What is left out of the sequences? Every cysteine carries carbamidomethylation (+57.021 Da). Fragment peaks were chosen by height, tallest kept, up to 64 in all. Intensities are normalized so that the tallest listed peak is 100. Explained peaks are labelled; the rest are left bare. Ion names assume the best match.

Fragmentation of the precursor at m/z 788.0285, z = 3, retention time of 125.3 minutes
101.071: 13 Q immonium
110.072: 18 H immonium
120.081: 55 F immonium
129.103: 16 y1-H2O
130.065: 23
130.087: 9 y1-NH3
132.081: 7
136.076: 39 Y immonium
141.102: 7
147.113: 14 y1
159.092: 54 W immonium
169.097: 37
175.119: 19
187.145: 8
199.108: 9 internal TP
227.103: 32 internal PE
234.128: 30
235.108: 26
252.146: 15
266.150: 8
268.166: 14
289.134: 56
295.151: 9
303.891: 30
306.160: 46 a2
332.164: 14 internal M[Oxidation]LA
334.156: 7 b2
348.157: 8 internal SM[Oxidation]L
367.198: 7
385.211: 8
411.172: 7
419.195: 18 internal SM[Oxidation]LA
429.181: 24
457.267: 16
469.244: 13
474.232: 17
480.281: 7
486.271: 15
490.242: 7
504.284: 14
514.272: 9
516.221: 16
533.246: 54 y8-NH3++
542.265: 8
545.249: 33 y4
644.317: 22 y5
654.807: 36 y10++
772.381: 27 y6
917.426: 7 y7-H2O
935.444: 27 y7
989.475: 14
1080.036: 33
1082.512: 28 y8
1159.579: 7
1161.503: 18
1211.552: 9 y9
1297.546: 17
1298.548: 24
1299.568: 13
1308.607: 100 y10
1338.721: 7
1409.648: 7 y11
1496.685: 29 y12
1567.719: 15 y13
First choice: WFGGSM[Oxidation]LASTPEFYQVCHTK
Chance of being right: 99%
Chemical formula: C107H152N26O31S2; Mass error: +3.3 ppm; Matched intensity: 56%; Backbone bonds with an ion: 12 of 19; From protein: Actin-related protein 3 (ACTR3, P61158); Location: 378-397; Taxon: Homo sapiens; Precursor neutral mass: 2361.064 Da

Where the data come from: The specimen is from Homo sapiens. Experimental condition: material: stimulated saliva; extract: LysC and trypsin digest; method: nano-LC C18 reversed phase, Q Exactive HF, top12 DDA HCD. Fragmentation by HCD.